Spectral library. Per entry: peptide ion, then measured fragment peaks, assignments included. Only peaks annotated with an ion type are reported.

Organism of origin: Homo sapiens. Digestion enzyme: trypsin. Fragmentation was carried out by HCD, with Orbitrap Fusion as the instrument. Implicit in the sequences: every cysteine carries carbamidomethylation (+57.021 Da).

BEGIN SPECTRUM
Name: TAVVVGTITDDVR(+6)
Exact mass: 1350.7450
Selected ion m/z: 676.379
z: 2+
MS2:
145.097=19% [a2]
171.148=9% [int(VV-CO)]
173.092=32% [b2]
181.139=6% [y1]
199.144=11% [int(VV)]
254.149=6% [b3-H2O]
258.145=3% [int(VGT)]
272.161=48% [b3]
280.208=36% [y2]
343.234=5% [a4]
353.219=6% [b4-H2O]
371.230=24% [b4]
395.232=5% [y3]
413.227=4% [y7^2]
452.288=4% [b5-H2O]
611.314=9% [y5]
724.395=12% [y6]
825.448=16% [y7]
864.450=8% [y8-H2O]
865.440=6% [y8-NH3]
882.462=100% [y8]
963.525=7% [y9-H2O]
981.532=70% [y9]
1080.603=39% [y10]
1179.664=6% [y11]
END SPECTRUM
Match confidence: confident, 99%

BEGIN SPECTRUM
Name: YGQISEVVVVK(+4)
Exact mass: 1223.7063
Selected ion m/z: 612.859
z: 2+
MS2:
133.127=6% [y1-H2O]
136.075=61% [Y immonium]
151.137=12% [y1]
186.087=7% [int(GQ)]
193.097=8% [a2]
217.080=4% [int(SE)]
221.092=19% [b2]
250.206=13% [y2]
298.212=5% [int(VVV)]
316.150=10% [int(SEV)]
321.154=6% [a3]
349.150=57% [b3]
349.271=17% [y3]
415.217=18% [int(SEVV)]
429.232=6% [int(ISEV)]
448.344=13% [y4]
462.237=6% [b4]
493.814=19% [y9-H2O^2]
547.412=13% [y5]
676.453=15% [y6]
745.473=5% [y7-H2O]
763.483=100% [y7]
777.379=6% [b7]
876.574=65% [y8]
1004.631=8% [y9]
1044.621=8% [y10-NH3]
1061.649=34% [y10]
END SPECTRUM
Match confidence: confident, 99%